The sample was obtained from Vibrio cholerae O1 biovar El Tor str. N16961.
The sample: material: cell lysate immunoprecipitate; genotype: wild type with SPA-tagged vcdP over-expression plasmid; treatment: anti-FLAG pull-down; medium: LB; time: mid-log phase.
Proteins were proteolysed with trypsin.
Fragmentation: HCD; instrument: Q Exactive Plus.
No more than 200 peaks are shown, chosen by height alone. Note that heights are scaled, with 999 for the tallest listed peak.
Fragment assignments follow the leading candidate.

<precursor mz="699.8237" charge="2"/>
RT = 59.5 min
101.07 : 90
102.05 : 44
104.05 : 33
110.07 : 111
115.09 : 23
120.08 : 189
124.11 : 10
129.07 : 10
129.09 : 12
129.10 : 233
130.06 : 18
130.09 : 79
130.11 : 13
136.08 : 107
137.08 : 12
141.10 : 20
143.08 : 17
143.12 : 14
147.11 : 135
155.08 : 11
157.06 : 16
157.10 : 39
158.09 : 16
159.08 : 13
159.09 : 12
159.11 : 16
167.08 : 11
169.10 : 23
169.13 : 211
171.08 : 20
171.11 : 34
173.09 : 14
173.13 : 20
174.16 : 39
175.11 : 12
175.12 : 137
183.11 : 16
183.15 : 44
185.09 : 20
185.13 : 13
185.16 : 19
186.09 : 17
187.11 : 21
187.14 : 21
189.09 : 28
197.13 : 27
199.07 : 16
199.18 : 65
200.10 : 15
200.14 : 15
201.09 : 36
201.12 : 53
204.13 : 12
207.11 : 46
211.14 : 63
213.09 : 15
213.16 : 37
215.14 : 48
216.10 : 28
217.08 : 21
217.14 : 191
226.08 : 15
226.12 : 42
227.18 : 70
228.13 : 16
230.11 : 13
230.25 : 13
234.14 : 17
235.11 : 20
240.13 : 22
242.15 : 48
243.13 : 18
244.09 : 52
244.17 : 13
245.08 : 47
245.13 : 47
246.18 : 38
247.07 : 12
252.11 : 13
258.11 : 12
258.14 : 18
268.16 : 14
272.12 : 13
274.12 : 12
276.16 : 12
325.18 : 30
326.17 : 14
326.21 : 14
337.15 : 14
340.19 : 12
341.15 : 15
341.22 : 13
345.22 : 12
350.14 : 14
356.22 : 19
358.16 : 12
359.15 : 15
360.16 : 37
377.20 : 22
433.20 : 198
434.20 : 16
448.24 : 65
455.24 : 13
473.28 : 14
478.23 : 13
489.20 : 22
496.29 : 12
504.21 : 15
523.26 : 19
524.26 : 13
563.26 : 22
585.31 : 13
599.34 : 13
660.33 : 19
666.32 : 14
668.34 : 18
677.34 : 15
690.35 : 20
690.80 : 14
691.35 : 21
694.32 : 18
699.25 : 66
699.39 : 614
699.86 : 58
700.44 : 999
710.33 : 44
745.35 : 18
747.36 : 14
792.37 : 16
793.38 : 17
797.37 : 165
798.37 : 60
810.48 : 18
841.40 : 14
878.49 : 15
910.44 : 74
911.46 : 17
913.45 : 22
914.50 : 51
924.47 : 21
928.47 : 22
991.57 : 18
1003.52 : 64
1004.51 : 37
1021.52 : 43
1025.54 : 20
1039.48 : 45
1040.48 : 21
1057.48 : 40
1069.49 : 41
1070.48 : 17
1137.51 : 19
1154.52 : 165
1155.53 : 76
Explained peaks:
* 147.11 = y1+ +K
* 276.16 = y2+ +E
* 377.20 = y3+ +T
* 448.24 = y4+ +A
* 563.26 = y5+ +D
* 710.33 = y6+ +F
* 797.37 = y7+ +S
* 910.44 = y8+ +I
* 1039.48 = y9+ +E
* 1154.52 = y10+ +D
* 245.13 = b2+ +LM
* 360.16 = b3+ +D
* 489.20 = b4+ +E
* 129.10 = y1-H2O+
* 130.09 = y1-NH3+
* 258.14 = y2-H2O+
* 1137.51 = y10-NH3+
* 217.14 = a2+
* 350.14 = SFD internal
* 102.05 = imm(E)
* 104.05 = imm(M)
* 120.08 = imm(F)
* 130.11 = y1-H2O+ isotope
* 798.37 = y7+ isotope
* 1040.48 = y9+ isotope
* 1155.53 = y10+ isotope
Assignment: LMDEISFDATEK, 0.99
Modified residues: none
Formula: C60H95N13O23S
Calculated mass: 1397.6384 Da
Intensity explained: 26%
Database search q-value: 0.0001
Species: Vibrio cholerae
Neutral mass: 1397.633 Da